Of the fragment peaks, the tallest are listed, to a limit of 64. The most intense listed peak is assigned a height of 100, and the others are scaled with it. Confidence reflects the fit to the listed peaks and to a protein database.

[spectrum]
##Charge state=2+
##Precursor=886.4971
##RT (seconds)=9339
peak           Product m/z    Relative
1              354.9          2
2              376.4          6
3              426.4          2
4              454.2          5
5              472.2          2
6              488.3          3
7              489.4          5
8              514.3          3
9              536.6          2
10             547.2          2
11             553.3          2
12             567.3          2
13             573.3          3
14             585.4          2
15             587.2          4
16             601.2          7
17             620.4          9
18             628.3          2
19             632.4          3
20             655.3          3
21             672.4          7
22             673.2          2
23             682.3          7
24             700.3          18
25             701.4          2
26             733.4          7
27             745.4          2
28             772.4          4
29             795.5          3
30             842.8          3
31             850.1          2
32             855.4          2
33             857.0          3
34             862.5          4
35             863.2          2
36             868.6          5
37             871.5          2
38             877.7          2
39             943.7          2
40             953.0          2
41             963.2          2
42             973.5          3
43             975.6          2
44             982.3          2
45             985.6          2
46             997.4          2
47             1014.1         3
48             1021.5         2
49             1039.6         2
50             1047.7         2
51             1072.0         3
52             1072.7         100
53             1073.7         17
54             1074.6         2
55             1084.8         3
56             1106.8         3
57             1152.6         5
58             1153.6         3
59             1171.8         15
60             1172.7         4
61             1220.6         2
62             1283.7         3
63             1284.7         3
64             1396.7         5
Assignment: LDEGWVPLEIMIK[TMT6plex]
Confidence: almost certain
Runners-up: nothing close
Modified residues: a TMT 6/10/11-plex tag on K13
Formula: C80[13C]4H135N16[15N]O22S
Calculated mass: 1770.9793 Da
Share of listed intensity explained: 69%
Bond coverage: 8 of 12
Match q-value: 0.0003
Protein: Lupus La protein (SSB, P05455)
Protein's organism: Homo sapiens
Measured neutral mass: 1770.980 Da
Peak annotations: y7 = 1072.7; b6 = 700.3; y7 iso1 = 1073.7; y8 = 1171.8; y3 = 620.4; y4 = 733.4; b5 = 601.2; a6 = 672.4; b6-H2O = 682.3; y1 = 376.4; b12 = 1396.7; y2 = 489.4; b10 = 1152.6; y5 = 862.5; y8 iso1 = 1172.7; y6²⁺ = 488.3; b11 = 1283.7; a5 = 573.3; b10 iso1 = 1153.6; b6 iso1 = 701.4; b9 = 1039.6; b9-H2O = 1021.5

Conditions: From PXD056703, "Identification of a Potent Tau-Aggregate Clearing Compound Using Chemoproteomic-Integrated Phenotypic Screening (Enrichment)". The sample is from Homo sapiens. Recorded for this sample: strain: SH-SY5Y; material: cell lysate; extract: streptavidin enrichment of probe-labelled proteins. Digestion of the proteins employed trypsin. The instrument in this experiment was Orbitrap Fusion Lumos; ions were fragmented by CID. MS2 resolution: low (0.5 m/z tolerance).